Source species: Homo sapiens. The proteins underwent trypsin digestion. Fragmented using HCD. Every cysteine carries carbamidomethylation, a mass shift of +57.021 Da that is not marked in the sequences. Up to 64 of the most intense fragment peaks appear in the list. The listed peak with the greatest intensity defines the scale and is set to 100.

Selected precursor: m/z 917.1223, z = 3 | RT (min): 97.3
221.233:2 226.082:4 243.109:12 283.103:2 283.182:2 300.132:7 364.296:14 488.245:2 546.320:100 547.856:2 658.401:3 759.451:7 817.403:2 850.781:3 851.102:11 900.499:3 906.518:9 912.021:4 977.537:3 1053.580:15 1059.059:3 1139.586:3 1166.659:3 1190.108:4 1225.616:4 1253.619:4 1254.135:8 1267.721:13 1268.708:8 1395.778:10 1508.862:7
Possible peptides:
1) NQGATCYMN[Deamidated]SLLQTLFFTNQLRK (0.80)
2) NQGATCYMNSLLQTLFFTNQLRK at M+1 (0.15)
The extra dalton could be deamidation or an isotope peak.
Protein match: Ubiquitin carboxyl-terminal hydrolase 7 (USP7, Q93009) | Protein positions: 218-240 | Protein's organism: Homo sapiens | Measured neutral mass: 2748.345 Da
Ion assignments for the first candidate:
y8 1053.580
y10 1267.721
b2 243.109
y11 1395.778
y7 906.518
y21^2 1254.135
y6 759.451
b3 300.132
y12 1508.862
b2-17 226.082
y19^2 1190.108
y20^2 1225.616
y5 658.401
y9 1166.659
y18^2 1139.586
b3-17 283.103